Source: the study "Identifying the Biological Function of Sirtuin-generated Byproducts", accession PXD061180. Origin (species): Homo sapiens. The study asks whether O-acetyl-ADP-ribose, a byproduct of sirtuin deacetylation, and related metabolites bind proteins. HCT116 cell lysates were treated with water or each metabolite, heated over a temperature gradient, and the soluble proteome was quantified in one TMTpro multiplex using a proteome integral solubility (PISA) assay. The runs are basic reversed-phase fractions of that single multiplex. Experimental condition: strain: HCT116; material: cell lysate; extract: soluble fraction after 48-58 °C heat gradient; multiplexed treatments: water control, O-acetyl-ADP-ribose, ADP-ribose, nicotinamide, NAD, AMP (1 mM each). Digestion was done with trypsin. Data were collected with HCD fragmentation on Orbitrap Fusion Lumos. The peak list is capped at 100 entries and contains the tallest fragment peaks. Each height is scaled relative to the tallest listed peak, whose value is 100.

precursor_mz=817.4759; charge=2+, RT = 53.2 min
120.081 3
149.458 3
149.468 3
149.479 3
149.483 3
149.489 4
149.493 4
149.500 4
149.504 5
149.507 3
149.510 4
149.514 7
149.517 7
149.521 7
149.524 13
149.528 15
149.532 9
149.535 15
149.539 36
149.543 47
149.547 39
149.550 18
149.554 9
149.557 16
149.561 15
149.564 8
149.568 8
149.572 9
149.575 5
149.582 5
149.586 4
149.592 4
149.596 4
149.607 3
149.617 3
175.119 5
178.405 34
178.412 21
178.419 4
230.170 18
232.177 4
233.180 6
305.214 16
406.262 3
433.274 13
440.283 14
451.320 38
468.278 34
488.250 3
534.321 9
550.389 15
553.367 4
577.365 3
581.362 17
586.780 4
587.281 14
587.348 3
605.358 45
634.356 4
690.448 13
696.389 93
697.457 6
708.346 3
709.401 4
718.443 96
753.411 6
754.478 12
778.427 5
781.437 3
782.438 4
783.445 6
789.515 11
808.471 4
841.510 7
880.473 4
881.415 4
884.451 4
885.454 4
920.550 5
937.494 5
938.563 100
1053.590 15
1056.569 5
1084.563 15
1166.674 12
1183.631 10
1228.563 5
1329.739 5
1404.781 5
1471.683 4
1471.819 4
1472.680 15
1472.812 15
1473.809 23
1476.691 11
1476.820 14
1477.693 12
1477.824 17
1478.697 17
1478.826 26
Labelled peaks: y1 +K[TMTpro] 451.320 | y2 +V 550.389 | y3 +F 697.457 | y4 +G 754.478 | y5 +S 841.510 | y6 +P 938.563 | y7 +D 1053.590 | y8 +I 1166.674 | b1 +[TMTpro]-Y 468.278 | b2 +I 581.362 | b3 +D 696.389 | b5 +PS 880.473 | b6 +G 937.494 | b7 +F 1084.563 | b8 +V 1183.631 | y6-H2O 920.550 | a1 440.283 | a2 553.367 | a7 1056.569 | prec-H2O++ 808.471 | int. PSGFV 488.250 | Imm-F 120.081 | tag ion 305.214
Assignment: [TMTpro]-YIDPSGFVK[TMTpro]
Confidence: 0.99
Modifications: a TMTpro tag on the N-terminus and a TMTpro tag on K9; Chemical formula: C65[13C]14H122N12[15N]4O20; Precursor error: +0.0 ppm; From protein: Ubiquitin carboxyl-terminal hydrolase 48 (USP48, Q86UV5); Organism: Homo sapiens; Residues the ladder does not order: none